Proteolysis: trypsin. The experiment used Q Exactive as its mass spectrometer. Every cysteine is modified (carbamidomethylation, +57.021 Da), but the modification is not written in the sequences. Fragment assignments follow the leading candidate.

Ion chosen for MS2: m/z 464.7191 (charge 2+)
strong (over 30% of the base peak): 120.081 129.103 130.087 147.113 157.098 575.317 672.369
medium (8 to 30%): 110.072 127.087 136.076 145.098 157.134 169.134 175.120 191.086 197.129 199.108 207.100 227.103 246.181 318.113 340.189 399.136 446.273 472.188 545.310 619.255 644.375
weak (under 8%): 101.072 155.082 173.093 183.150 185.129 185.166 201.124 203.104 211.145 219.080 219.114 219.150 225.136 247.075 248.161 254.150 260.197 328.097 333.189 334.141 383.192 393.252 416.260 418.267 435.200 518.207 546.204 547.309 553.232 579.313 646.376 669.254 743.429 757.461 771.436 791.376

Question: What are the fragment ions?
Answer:
y1 +K	147.113
y2 +V	246.181
y3 +F	393.252
y5 +DA	579.313
b2 +M[Oxidation]A	219.080
y1-H2O	129.103
y1-NH3	130.087
b2-CH4SO	155.082
b5-CH4SO	472.188
b6-CH4SO	619.255
a2	191.086
internal AMD	318.113
internal DAF	334.141
Imm-F	120.081

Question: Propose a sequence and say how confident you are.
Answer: M[Oxidation]AMDAFVK 90% / MAM[Oxidation]DAFVK 10%
The peaks do not settle the modification site.

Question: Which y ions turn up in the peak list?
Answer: y1, y2, y3 and y5.

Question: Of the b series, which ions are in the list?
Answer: b2.